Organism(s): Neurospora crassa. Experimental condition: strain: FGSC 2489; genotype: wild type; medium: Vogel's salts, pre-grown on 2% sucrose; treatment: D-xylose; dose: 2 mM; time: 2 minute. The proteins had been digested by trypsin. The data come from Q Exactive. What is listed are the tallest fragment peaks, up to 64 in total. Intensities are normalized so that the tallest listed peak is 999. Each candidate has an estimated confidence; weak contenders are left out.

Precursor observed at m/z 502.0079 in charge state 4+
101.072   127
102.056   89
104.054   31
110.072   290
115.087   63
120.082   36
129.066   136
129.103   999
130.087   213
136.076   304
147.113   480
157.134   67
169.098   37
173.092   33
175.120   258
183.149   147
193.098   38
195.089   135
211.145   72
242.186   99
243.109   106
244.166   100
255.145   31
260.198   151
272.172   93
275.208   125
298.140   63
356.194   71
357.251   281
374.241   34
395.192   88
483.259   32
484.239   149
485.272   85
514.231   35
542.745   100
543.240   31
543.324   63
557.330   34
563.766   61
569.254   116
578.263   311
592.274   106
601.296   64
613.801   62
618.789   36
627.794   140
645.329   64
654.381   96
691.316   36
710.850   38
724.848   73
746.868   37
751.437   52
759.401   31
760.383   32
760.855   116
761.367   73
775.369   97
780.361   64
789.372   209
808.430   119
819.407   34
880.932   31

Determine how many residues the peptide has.
Residues: 19.

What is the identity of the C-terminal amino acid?
That is lysine (K).

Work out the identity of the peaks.
147.113 [y1 +K]; 260.198 [y2 +L]; 357.251 [y3 +P]; 557.330 [y5 +AE]; 654.381 [y6 +P]; 751.437 [y7 +P]; 645.329 [y18+++]; 129.066 [b2 +AG]; 578.263 [b11++]; 627.794 [b12++ +V]; 724.848 [b14++ +PP]; 129.103 [y1-H2O]; 130.087 [y1-NH3]; 242.186 [y2-H2O]; 569.254 [b11-H2O++]; 618.789 [b12-H2O++]; 101.072 [a2]; 298.140 [int(PAE)]; 395.192 [int(PPAE)]; 102.056 [Imm-E]

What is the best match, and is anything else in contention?
AGSGRPENDRDVPPAEPLK, probability 99%

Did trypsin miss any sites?
1 missed: after R10.

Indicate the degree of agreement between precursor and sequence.
A theoretical m/z of 502.0079 puts the error at 0.0 ppm.

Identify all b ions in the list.
b2, b11, b12 and b14.